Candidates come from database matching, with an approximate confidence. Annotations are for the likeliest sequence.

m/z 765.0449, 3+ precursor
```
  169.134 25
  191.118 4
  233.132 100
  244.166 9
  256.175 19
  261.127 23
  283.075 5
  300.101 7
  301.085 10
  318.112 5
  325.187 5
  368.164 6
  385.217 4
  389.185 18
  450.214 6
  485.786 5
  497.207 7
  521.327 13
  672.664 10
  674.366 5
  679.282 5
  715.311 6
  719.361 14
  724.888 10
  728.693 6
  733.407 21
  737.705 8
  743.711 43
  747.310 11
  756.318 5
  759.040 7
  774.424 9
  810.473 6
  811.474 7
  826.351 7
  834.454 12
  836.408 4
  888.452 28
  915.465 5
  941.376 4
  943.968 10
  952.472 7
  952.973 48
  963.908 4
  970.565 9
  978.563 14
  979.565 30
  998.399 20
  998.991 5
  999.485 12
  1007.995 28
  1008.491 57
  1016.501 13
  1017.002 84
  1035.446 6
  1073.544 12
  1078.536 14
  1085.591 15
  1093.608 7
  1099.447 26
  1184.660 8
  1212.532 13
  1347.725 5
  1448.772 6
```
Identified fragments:
256.175  y2
385.217  y3
521.327  y4
733.407  y6
834.454  y7
970.565  y8
485.786  y8 2+
1085.591  y9
1184.660  y10
1347.725  y11
674.366  y11 2+
1448.772  y12
724.888  y12 2+
774.424  y13 2+
888.452  y14 2+
952.973  y15 2+
1017.002  y16 2+
1073.544  y17 2+
261.127  b2
389.185  b3
943.968  y15-H2O 2+
1007.995  y16-H2O 2+
1008.491  y16-NH3 2+
325.187  b3-CH4SO
233.132  a2
743.711  prec-CH4SO 3+
759.040  prec-H2O 3+
Candidate: M(ox)IQEC(nem)VTYVDK(+8)TPDK(+8)ETK(+8)
How sure: 0.99
PTMs: oxidation on M1, N-ethylmaleimide on C5, a heavy SILAC label on K11, a heavy SILAC label on K15 and a heavy SILAC label on K18
Calculated monoisotopic mass: 2292.1080 Da
Mass error: +2.1 ppm
Share of listed intensity explained: 63%
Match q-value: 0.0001
Species: Drosophila melanogaster
Order not shown by the fragments: P13-D14, T17-K18

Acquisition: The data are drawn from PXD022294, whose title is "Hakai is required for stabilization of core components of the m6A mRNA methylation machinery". The specimen is from Drosophila melanogaster. Sample conditions: strain: S2R+; material: cells; silac mix: Hakai knockdown (heavy) vs lacZ control knockdown (light), forward. enzyme=trypsin. Instrument: Q Exactive Plus (fragmentation by HCD).